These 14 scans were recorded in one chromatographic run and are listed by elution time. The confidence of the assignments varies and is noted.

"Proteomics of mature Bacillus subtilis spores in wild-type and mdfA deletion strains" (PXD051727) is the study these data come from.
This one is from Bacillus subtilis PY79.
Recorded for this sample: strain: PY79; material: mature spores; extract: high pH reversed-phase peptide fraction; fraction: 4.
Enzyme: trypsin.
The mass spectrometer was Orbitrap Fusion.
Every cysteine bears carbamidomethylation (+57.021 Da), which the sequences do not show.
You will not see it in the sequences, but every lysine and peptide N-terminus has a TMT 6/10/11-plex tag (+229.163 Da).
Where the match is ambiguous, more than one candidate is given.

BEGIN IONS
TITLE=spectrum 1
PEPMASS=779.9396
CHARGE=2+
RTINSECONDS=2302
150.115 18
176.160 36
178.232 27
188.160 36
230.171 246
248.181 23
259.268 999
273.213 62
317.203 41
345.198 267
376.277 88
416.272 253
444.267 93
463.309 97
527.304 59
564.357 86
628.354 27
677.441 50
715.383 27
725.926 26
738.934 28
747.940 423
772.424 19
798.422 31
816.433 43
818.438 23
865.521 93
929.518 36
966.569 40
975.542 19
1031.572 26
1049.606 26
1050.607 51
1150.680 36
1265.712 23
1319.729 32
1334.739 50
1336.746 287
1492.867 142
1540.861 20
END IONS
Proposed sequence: DVM[Oxidation]TSTLTSK isolated at M+2
Probability correct: 0.99
Other possibilities: none
Theoretical neutral mass: 1555.8533 Da; Organism: Bacillus subtilis; Order taken from the database: S5-T6
Ion assignments:
- 230.171: tag ion
- 317.203: a1
- 345.198: b1
- 376.277: y1
- 416.272: a2
- 444.267: b2
- 463.309: y2
- 527.304: b3-CH4SO
- 564.357: y3
- 628.354: b4-CH4SO
- 677.441: y4
- 715.383: b5-CH4SO
- 816.433: b6-CH4SO
- 865.521: y6
- 929.518: b7-CH4SO
- 966.569: y7
- 1049.606: y8-CH4SO
- 1050.607: y8-CH4SO iso1

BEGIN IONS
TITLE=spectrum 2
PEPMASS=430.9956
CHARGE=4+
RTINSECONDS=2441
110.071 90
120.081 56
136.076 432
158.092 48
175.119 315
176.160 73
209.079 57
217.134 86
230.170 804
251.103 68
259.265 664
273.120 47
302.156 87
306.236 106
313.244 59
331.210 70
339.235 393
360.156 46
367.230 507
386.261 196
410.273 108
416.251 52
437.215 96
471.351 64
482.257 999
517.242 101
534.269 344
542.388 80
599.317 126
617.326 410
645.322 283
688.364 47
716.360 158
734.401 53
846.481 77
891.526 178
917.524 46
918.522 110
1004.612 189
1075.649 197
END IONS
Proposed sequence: HDYALKPFDR isolated at M+1
Probability correct: 0.99
Other possibilities: none
Theoretical neutral mass: 1718.9510 Da; Organism: Bacillus subtilis; Order taken from the database: F8-D9
Ion assignments:
- 110.071: immonium H
- 120.081: immonium F
- 136.076: immonium Y
- 158.092: y1-NH3
- 175.119: y1
- 230.170: tag ion
- 273.120: y2-NH3
- 339.235: a1
- 360.156: int(PFD)
- 367.230: b1
- 437.215: y3
- 471.351: int(LK)
- 482.257: b2
- 517.242: y4-NH3
- 534.269: y4
- 542.388: int(ALK)
- 617.326: a3
- 645.322: b3
- 688.364: a4
- 716.360: b4
- 891.526: y5
- 1004.612: y6
- 1075.649: y7

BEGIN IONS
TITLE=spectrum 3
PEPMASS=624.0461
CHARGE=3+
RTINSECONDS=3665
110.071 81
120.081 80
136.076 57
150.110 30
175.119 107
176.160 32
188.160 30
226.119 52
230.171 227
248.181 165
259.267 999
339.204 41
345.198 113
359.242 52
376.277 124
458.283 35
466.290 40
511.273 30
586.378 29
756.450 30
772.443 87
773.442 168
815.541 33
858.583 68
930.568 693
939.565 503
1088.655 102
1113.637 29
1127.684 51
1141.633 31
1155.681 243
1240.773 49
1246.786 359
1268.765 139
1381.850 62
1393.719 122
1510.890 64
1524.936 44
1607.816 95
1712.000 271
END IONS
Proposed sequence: DLKDPQIIEIAR isolated at M+1
Probability correct: 0.99
Other possibilities: none
Theoretical neutral mass: 1868.1137 Da; Organism: Bacillus subtilis; Order taken from the database: P5-Q6, I10-A11
Ion assignments:
- 175.119: y1
- 230.171: tag ion
- 339.204: int(PQI)
- 345.198: b1
- 359.242: y3
- 458.283: b2
- 586.378: int(LKD)
- 815.541: b3
- 930.568: b4
- 939.565: y8
- 1127.684: a6
- 1155.681: b6
- 1240.773: a7
- 1268.765: b7
- 1381.850: b8
- 1510.890: b9
- 1524.936: y11

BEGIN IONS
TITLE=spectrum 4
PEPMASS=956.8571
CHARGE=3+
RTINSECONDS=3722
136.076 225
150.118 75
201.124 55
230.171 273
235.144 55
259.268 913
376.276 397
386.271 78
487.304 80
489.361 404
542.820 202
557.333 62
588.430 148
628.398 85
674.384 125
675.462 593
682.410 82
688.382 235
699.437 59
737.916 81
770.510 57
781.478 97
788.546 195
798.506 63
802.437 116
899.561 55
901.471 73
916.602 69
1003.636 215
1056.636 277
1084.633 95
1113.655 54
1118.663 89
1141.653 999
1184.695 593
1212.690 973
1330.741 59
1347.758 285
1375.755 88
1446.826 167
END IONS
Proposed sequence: RIEAVTGQGAYVEM[Oxidation]N[Deamidated]SQISVLK
Probability correct: 0.90
Other possibilities: none
Theoretical neutral mass: 2867.5468 Da; Organism: Bacillus subtilis; Order taken from the database: I2-E3, G7-Q8
Ion assignments:
- 136.076: immonium Y
- 201.124: int(VT)
- 230.171: tag ion
- 376.276: y1
- 386.271: b1
- 489.361: y2
- 542.820: b8^2
- 588.430: y3
- 628.398: b3
- 675.462: y4
- 682.410: b4-NH3
- 688.382: b11^2
- 699.437: b4
- 737.916: b12^2
- 770.510: a5
- 781.478: b5-NH3
- 788.546: y5
- 798.506: b5
- 802.437: b13^2
- 899.561: b6
- 916.602: y6
- 1003.636: y7
- 1056.636: a8
- 1084.633: b8
- 1113.655: a9
- 1118.663: y8
- 1141.653: b9
- 1184.695: a10
- 1212.690: b10
- 1330.741: y10-CH4SO
- 1347.758: a11
- 1375.755: b11

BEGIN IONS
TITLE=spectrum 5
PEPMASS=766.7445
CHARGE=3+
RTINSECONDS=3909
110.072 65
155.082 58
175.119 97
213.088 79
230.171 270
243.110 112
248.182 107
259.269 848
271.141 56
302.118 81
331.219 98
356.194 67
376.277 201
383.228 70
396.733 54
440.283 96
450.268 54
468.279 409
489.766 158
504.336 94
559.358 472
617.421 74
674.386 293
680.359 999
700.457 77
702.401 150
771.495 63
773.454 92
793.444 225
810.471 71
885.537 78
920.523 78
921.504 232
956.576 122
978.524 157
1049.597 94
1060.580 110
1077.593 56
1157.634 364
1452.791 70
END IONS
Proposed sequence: THPDLQGVPGM[Oxidation]FVN[Deamidated]TVALR
Probability correct: 0.95
Other possibilities: none
Theoretical neutral mass: 2297.2041 Da; Organism: Bacillus subtilis; Order taken from the database: P3-D4, P9-M11, T15-L18
Ion assignments:
- 110.072: immonium H
- 155.082: int(PG)
- 175.119: y1
- 213.088: int(PD)
- 230.171: tag ion
- 302.118: int(PGM[Oxidation])
- 331.219: b1
- 440.283: a2
- 450.268: b2-H2O
- 468.279: b2
- 489.766: b7^2
- 559.358: y5
- 674.386: y6
- 680.359: b4
- 773.454: y7
- 793.444: b5
- 920.523: y8
- 921.504: b6
- 978.524: b7
- 1049.597: a8
- 1060.580: y10-CH4SO
- 1077.593: b8
- 1157.634: y11-CH4SO

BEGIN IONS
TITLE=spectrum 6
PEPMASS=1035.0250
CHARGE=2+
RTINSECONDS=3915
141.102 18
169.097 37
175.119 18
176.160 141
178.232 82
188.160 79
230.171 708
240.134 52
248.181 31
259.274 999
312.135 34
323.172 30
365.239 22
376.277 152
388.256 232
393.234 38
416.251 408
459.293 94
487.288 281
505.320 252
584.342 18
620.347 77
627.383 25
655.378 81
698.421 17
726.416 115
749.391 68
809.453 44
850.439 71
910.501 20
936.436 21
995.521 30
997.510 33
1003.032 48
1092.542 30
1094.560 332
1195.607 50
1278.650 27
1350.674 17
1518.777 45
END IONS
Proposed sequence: WAPAAM[Oxidation]TPFTEDEK isolated at M+1
Probability correct: 0.99
Other possibilities: none
Theoretical neutral mass: 2067.0389 Da; Organism: Bacillus subtilis; Order taken from the database: none
Ion assignments:
- 141.102: int(AP-CO)
- 169.097: int(AP)
- 230.171: tag ion
- 240.134: int(APA)
- 376.277: y1
- 388.256: a1
- 416.251: b1
- 459.293: a2
- 487.288: b2
- 505.320: y2
- 584.342: b3
- 620.347: y3
- 627.383: a4
- 655.378: b4
- 698.421: a5
- 726.416: b5
- 749.391: y4
- 809.453: b6-CH4SO
- 850.439: y5
- 910.501: b7-CH4SO
- 997.510: y6
- 1094.560: y7
- 1195.607: y8
- 1278.650: y9-CH4SO

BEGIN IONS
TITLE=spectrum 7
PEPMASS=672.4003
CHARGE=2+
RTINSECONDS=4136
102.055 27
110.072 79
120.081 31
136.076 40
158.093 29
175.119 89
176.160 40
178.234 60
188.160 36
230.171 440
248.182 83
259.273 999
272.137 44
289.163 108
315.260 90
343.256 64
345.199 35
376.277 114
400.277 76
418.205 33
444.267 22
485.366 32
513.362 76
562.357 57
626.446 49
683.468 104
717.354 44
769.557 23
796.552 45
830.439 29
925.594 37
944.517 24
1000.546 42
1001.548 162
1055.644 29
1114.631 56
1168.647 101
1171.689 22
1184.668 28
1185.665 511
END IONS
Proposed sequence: IGLLGLEENR isolated at M+1
Probability correct: 0.99
Other possibilities: none
Theoretical neutral mass: 1341.7819 Da; Organism: Bacillus subtilis; Order taken from the database: none
Ion assignments:
- 102.055: immonium E
- 158.093: y1-NH3
- 175.119: y1
- 230.171: tag ion
- 272.137: y2-NH3
- 289.163: y2
- 315.260: a1
- 343.256: b1
- 400.277: b2
- 418.205: y3
- 485.366: a3
- 513.362: b3
- 626.446: b4
- 683.468: b5
- 717.354: y6
- 796.552: b6
- 830.439: y7
- 925.594: b7
- 1000.546: y9
- 1001.548: y9 iso1

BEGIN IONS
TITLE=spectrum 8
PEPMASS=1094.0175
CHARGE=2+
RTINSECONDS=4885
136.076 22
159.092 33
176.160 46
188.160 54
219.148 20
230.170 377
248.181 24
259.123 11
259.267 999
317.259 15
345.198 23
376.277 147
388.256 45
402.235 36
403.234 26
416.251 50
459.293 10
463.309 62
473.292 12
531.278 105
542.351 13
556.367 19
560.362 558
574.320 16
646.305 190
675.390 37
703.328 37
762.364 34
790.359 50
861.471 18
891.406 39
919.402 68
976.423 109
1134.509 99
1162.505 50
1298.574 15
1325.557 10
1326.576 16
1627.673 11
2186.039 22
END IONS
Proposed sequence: WDDGSEGWYWDPSK isolated at M+1
Probability correct: 0.99
Other possibilities: none
Theoretical neutral mass: 2185.0158 Da; Organism: Bacillus subtilis; Order taken from the database: none
Ion assignments:
- 136.076: immonium Y
- 159.092: immonium W
- 230.170: tag ion
- 376.277: y1
- 388.256: a1
- 416.251: b1
- 463.309: y2
- 531.278: b2
- 542.351: y3-H2O
- 560.362: y3
- 646.305: b3
- 675.390: y4
- 703.328: b4
- 762.364: a5
- 790.359: b5
- 861.471: y5
- 891.406: a6
- 919.402: b6
- 976.423: b7
- 1134.509: a8
- 1162.505: b8
- 1325.557: b9
- 2186.039: prec

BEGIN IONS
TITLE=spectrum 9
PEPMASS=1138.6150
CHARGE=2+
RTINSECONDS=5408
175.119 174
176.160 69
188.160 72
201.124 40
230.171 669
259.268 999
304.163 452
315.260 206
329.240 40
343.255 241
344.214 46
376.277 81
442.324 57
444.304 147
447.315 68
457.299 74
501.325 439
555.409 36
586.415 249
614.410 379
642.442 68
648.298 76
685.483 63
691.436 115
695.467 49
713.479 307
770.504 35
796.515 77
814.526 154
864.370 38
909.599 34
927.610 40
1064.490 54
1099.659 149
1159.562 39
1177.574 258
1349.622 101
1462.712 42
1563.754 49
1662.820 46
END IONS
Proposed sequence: LTGIVTLGDLSLSEQTN[Deamidated]ER
Probability correct: 0.98
Other possibilities: none
Theoretical neutral mass: 2275.2110 Da; Organism: Bacillus subtilis; Order taken from the database: G8-D9, S11-L12, S13-E14, Q15-N17
Ion assignments:
- 175.119: y1
- 201.124: int(VT)
- 230.171: tag ion
- 304.163: y2
- 315.260: a1
- 343.255: b1
- 444.304: b2
- 501.325: b3
- 586.415: a4
- 614.410: b4
- 648.298: y5
- 685.483: a5
- 695.467: b5-H2O
- 713.479: b5
- 796.515: b6-H2O
- 814.526: b6
- 864.370: y7
- 909.599: b7-H2O
- 927.610: b7
- 1064.490: y9
- 1099.659: b9
- 1159.562: y10-H2O
- 1177.574: y10
- 1349.622: y12
- 1462.712: y13
- 1563.754: y14
- 1662.820: y15

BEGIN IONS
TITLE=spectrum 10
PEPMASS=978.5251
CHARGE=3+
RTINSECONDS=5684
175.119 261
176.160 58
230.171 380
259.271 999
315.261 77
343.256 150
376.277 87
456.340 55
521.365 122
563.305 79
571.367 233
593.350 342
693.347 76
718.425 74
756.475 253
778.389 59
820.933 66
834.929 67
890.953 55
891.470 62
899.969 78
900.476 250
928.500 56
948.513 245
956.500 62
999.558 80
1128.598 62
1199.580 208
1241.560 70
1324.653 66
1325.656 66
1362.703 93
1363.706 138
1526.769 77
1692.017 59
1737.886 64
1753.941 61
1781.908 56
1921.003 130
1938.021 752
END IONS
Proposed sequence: FGEAFESEDAKEGIQAFLEK isolated at M+1
Probability correct: 0.45
Other possibilities: QMPVESLNLEAISIATNLYRSAQR, 0.10
The evidence is split between these peptides.
Ion assignments (first sequence):
- 230.171: tag ion
- 376.277: y1
- 563.305: b3
- 890.953: b12-H2O^2
- 1241.560: b9
- 1692.017: y11

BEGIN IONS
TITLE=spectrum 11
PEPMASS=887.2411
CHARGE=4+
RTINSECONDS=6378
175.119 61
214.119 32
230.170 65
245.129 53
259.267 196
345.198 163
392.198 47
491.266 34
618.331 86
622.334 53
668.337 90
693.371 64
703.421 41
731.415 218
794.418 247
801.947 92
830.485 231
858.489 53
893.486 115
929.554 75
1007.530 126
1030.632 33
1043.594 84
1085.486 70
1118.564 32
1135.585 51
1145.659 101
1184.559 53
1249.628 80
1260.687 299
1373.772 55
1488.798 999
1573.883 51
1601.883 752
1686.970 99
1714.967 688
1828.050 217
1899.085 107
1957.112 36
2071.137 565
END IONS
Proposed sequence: N[Deamidated]NLTKDDIDLLLAGDLLNQNVTANYVAR
Probability correct: 0.98
Other possibilities: none
Theoretical neutral mass: 3544.9143 Da; Organism: Bacillus subtilis; Order taken from the database: N2-K5, G14-D15, N24-A27
Ion assignments:
- 175.119: y1
- 214.119: int(NV)
- 230.170: tag ion
- 345.198: b1
- 491.266: y4-NH3
- 622.334: y5
- 693.371: y6
- 794.418: y7
- 893.486: y8
- 1007.530: y9
- 1030.632: b5
- 1118.564: y10-NH3
- 1135.585: y10
- 1145.659: b6
- 1249.628: y11
- 1260.687: b7
- 1373.772: b8
- 1488.798: b9
- 1573.883: a10
- 1601.883: b10
- 1686.970: a11
- 1714.967: b11
- 1828.050: b12
- 1899.085: b13
- 2071.137: b15

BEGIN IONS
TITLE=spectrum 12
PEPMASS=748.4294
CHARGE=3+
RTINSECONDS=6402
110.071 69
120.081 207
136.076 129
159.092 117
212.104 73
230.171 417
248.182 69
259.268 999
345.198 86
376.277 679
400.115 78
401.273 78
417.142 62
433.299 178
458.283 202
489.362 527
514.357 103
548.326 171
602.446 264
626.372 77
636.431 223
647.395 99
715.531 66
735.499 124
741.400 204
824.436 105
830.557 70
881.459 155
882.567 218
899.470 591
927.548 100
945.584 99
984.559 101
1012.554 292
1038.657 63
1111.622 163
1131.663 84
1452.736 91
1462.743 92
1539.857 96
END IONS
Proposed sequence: DIPADTGIVWDDILLK isolated at M+1
Probability correct: 0.99
Other possibilities: none
Theoretical neutral mass: 2241.2662 Da; Organism: Bacillus subtilis; Order taken from the database: P3-A4, T6-G7
Ion assignments:
- 159.092: immonium W
- 230.171: tag ion
- 345.198: b1
- 376.277: y1
- 417.142: int(WDD)
- 458.283: b2
- 489.362: y2
- 602.446: y3
- 626.372: b4
- 715.531: y4
- 741.400: b5
- 824.436: b6-H2O
- 830.557: y5
- 881.459: b7-H2O
- 899.470: b7
- 945.584: y6
- 984.559: a8
- 1012.554: b8
- 1111.622: b9
- 1131.663: y7

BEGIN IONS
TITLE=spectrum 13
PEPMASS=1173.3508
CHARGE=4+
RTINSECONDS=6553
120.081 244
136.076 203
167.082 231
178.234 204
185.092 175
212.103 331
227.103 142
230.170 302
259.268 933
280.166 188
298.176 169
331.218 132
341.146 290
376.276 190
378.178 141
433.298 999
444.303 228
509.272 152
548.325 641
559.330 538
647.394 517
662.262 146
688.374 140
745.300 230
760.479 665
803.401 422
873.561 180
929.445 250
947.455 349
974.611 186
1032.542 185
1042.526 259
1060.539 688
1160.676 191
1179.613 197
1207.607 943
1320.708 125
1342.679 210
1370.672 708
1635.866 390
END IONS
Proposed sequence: TINEDGSLFYPSAPENPSPSLPNPSIVPAFCGETILVN[Deamidated]GK isolated at M+2
Probability correct: 0.70
Other possibilities: none
Ion assignments:
- 120.081: immonium F
- 136.076: immonium Y
- 167.082: int(PS-H2O)
- 185.092: int(PS)
- 212.103: int(NP)
- 227.103: int(PE)
- 230.170: tag ion
- 280.166: int(PSL-H2O)
- 298.176: int(PSL)
- 331.218: b1
- 341.146: int(PEN)
- 376.276: y1
- 433.298: y2
- 444.303: b2
- 509.272: int(PSLPN)
- 548.325: y3
- 647.394: y4
- 662.262: int(PAFCGE)
- 760.479: y5
- 873.561: y6
- 929.445: b7-NH3
- 974.611: y7
- 1042.526: b8-NH3
- 1160.676: y9
- 1320.708: y10
- 1635.866: y13

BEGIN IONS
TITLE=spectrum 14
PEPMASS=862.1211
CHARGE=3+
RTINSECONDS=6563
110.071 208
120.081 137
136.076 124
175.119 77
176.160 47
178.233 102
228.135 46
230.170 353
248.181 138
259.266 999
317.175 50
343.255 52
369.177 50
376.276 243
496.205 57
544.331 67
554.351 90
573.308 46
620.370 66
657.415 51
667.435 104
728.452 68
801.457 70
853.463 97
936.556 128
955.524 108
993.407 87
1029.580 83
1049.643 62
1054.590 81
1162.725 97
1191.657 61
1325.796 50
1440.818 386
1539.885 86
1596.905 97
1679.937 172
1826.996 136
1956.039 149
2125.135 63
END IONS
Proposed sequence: LDDPLVTTGGEDFHFYAVK isolated at M+2
Probability correct: 0.30
Other possibilities: LMKDEYGNQSMVVDEVLR, 0.10
The evidence is split between these peptides.
Ion assignments (first sequence):
- 110.071: immonium H
- 120.081: immonium F
- 136.076: immonium Y
- 230.170: tag ion
- 343.255: b1
- 376.276: y1
- 573.308: b3